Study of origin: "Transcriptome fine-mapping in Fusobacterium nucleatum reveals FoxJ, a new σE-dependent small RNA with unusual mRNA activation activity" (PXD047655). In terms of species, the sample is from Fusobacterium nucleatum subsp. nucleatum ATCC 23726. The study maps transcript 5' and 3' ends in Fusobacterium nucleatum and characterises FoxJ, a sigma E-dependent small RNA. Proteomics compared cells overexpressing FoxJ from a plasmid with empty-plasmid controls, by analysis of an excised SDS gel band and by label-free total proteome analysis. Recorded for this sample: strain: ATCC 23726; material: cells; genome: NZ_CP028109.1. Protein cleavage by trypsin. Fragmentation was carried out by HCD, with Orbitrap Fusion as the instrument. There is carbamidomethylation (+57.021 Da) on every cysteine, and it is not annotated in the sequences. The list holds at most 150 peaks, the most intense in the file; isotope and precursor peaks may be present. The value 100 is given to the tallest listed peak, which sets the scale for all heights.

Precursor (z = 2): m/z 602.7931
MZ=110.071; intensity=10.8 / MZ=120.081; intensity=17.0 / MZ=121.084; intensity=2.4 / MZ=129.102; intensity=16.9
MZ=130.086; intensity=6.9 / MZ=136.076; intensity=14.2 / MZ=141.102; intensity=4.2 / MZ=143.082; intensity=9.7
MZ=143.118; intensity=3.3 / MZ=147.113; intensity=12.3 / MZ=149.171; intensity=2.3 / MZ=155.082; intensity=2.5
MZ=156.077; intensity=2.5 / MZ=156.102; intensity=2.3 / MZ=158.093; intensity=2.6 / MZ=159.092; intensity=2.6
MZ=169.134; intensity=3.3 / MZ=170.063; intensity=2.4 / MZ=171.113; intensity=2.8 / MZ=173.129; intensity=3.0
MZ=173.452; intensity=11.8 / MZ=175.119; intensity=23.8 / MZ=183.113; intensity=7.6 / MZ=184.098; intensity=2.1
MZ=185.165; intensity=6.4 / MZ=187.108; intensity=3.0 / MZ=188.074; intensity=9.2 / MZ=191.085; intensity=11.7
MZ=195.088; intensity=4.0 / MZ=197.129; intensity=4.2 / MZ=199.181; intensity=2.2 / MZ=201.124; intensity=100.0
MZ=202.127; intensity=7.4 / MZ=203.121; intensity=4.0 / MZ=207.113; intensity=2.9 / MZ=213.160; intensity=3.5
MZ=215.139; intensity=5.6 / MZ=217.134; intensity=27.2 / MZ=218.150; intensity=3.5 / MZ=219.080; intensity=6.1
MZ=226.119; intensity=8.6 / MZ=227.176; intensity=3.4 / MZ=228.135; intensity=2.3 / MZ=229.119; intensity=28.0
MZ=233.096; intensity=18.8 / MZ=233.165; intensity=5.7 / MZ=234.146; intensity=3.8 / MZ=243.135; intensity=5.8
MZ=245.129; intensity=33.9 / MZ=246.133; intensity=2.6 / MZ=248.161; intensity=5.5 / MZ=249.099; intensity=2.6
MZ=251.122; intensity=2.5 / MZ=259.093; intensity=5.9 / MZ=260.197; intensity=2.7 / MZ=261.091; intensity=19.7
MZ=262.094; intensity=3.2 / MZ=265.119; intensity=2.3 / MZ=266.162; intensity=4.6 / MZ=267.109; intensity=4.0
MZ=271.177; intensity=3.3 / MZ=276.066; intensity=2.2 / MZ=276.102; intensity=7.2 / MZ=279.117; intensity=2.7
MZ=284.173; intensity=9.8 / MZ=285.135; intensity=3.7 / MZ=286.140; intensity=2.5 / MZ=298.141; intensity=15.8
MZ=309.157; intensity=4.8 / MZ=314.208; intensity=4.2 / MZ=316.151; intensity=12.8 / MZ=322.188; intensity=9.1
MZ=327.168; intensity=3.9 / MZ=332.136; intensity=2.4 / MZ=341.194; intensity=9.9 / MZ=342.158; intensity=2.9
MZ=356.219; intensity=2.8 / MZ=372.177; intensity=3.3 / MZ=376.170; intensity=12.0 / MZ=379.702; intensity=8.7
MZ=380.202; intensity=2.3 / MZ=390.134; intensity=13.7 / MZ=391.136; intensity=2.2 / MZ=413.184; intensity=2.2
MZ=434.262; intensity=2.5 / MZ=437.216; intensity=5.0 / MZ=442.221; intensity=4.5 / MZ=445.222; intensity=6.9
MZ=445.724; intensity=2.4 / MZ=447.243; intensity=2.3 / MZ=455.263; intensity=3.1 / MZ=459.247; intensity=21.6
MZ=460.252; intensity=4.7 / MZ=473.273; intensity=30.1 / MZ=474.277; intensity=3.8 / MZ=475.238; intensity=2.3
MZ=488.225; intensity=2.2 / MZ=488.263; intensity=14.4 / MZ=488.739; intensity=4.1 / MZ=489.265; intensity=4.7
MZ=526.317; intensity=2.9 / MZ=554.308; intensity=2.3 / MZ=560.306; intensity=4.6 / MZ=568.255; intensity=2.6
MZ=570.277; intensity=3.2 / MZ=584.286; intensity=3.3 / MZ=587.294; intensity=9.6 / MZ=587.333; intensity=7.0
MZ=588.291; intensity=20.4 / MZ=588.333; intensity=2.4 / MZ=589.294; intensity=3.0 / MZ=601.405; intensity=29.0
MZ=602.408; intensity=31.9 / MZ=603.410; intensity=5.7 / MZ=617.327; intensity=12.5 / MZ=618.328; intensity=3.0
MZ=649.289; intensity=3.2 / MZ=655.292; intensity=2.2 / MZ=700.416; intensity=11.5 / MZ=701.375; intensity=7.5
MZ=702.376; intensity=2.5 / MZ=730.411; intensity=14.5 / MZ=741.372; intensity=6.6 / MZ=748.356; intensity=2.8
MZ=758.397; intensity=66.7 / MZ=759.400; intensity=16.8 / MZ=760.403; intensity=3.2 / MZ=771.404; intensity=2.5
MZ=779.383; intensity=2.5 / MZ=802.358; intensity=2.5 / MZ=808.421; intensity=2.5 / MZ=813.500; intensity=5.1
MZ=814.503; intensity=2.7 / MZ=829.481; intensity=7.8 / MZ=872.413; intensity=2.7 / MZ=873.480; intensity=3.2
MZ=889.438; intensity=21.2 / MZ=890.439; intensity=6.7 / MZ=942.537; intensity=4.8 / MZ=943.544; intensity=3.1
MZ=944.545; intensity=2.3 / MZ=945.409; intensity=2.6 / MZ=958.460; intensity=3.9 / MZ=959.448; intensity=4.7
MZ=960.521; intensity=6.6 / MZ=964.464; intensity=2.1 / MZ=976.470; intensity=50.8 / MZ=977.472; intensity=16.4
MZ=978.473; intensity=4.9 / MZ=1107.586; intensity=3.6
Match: DLSMGLEHFR
Probability correct: 99%
Formula: C52H81N15O16S; Explained intensity: 47%; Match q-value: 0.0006; Protein match: L-lysine 2,3-aminomutase (kamA, Q8RHX4); Measured neutral mass: 1203.572 Da; Termini: one end was not made by the enzyme; Order taken from the database: D1-L2
Peak identities: 175.119 [y1] | 322.188 [y2] | 459.247 [y3] | 588.291 [y4] | 701.375 [y5] | 758.397 [y6] | 379.702 [y6 2+] | 889.438 [y7] | 445.222 [y7 2+] | 976.470 [y8] | 488.739 [y8 2+] | 229.119 [b2] | 316.151 [b3] | 158.093 [y1-NH3] | 442.221 [y3-NH3] | 570.277 [y4-H2O] | 741.372 [y6-NH3] | 872.413 [y7-NH3] | 958.460 [y8-H2O] | 959.448 [y8-NH3] | 298.141 [b3-H2O] | 201.124 [a2] | 143.118 [int. GL-CO] | 171.113 [int. GL] | 191.085 [int. SM-CO] | 215.139 [int. LE-CO] | 219.080 [int. SM] | 243.135 [int. LE] | 249.099 [int. EH-H2O] | 267.109 [int. EH] | 276.102 [int. SMG] | 285.135 [int. HF] | 437.216 [int. GLEH] | 110.071 [immonium H] | 120.081 [immonium F] | 121.084 [immonium F iso1] | 202.127 [a2 iso1] | 380.202 [y6 2+ iso1] | 445.724 [y7 2+ iso1] | 460.252 [y3 iso1] | 589.294 [y4 iso1] | 702.376 [y5 iso1] | 759.400 [y6 iso1] | 760.403 [y6 iso2] | 890.439 [y7 iso1] | 977.472 [y8 iso1] | 978.473 [y8 iso2]